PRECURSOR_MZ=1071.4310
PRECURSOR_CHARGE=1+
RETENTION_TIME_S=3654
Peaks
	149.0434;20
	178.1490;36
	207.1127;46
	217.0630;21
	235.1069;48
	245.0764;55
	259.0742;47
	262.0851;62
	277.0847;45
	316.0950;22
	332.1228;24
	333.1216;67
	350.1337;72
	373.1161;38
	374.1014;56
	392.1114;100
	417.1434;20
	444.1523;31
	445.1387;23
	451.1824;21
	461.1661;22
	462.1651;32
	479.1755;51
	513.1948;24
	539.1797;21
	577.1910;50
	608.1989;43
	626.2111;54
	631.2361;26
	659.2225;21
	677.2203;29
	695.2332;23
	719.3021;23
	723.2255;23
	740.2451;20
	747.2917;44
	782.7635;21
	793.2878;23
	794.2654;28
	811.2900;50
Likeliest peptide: SFDEM[+15.9949]NAEL (99%)
Mods: oxidation on M5; Elemental formula: C44H66N10O19S; Calculated monoisotopic mass: 1070.4226 Da; Explained intensity: 52%; Bonds covered: 5 of 8; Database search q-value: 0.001; Protein match: Kinetochore protein NDC80 homolog (NDC80, O14777); Position in protein: 242-250; Taxon: Homo sapiens
Peak identities:
ion	m/z
a2	207.1127
b2	235.1069
internal-M[+15.9949]NA	333.1216
b3	350.1337
internal-DEM[+15.9949]-18	374.1014
internal-DEM[+15.9949]	392.1114
a4	451.1824
b4-18	461.1661
internal-EM[+15.9949]NA	462.1651
b4	479.1755
internal-FDEM[+15.9949]	539.1797
b5-18	608.1989
b5	626.2111
b6-17	723.2255
b7-64	747.2917
b7-17	794.2654
b7	811.2900

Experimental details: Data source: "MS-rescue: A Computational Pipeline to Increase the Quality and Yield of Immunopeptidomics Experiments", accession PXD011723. The origin of the sample is Homo sapiens. Recorded for this sample: strain: Jurkat; material: cells; health: T-cell acute lymphoblastic leukemia; treatment: lysis with Triton X-100; dose: 0.113% (w/v); detergent concentration: high relative to critical micelle concentration; extract: HLA class I immunoprecipitation (W6/32); fraction: pooled odd fractions. No protease digestion was performed before the peptides were measured. Instrument for these spectra: Orbitrap Fusion Lumos.